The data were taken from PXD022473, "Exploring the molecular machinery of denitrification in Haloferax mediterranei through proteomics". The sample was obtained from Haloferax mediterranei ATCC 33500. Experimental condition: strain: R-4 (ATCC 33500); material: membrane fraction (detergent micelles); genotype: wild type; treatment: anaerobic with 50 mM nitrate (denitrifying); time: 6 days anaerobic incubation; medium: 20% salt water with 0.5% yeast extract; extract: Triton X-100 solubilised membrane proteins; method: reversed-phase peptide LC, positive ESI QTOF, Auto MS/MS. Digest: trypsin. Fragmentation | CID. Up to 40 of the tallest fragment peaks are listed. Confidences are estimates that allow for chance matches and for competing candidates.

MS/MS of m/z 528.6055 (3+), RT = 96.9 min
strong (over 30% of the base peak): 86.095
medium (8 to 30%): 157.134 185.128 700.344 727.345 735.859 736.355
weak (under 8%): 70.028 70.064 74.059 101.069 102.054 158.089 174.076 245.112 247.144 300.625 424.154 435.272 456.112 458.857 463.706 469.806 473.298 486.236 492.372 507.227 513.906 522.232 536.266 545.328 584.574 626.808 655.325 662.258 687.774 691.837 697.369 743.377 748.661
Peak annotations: none made
First choice: not identified